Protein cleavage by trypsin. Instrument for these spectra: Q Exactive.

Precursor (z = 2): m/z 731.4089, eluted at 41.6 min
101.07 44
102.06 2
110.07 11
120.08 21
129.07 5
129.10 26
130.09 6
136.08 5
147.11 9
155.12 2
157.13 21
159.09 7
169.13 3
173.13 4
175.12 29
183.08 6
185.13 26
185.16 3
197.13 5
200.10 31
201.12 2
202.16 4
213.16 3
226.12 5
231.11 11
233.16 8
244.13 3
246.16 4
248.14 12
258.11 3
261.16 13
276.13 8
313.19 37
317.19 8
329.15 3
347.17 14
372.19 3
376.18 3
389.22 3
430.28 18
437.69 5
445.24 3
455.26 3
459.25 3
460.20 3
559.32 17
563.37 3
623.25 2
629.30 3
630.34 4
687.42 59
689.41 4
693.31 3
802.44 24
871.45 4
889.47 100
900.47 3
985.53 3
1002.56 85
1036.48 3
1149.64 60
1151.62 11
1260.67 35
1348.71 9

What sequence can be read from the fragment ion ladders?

The precursor, m/z 731.4089 with charge state 2+, has neutral mass 1460.803 Da.

Start at 19.018 (water plus a proton) and follow the y series from the C-terminus:
y1 175.12: +156.10 = R
y2 246.16: +71.04 = A
y3 317.19: +71.03 = A
y4 430.28: +113.09 = L/I
y5 559.32: +129.04 = E
y6 687.42: +128.10 = K
y7 802.44: +115.02 = D
y8 889.47: +87.03 = S
y9 1002.56: +113.09 = L/I
y10 1149.64: +147.08 = F
Intact peptide (MH+) less the final y ion: 312.17 = residues left unassigned

b series, reading in from the N-terminus, initial value a proton (1.007):
b2 185.13: +184.12 = a mass that would fit A + L/I
b3 313.19: +128.06 = Q

From these steps alone: [184.12 Da]QFLSDKELAAR. Each L may be isoleucine.

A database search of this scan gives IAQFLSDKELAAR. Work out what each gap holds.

Gap 184.12 -> IA (184.121)
The whole peptide comes to 1460.799 Da, against 1460.803 measured.

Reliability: 99%
Labelled peaks: 889.47: y8, 1002.56: y9, 1149.64: y10, 687.42: y6, 313.19: b3, 1260.67: y11-NH3, 200.10: int AQ, 175.12: y1, 185.13: b2, 802.44: y7, 157.13: a2, 120.08: immonium F, 430.28: y4, 559.32: y5, 347.17: int AQF, 261.16: int FL, 248.14: int QF-CO, 317.19: y3, 233.16: int FL-CO, 276.13: int QF, 246.16: y2, 630.34: y11-H2O++, 173.13: int LS-CO, 445.24: y8++, 244.13: int DK, 460.20: int SDKE, 389.22: int QFL, 985.53: y9-NH3, 102.06: immonium E, 201.12: int LS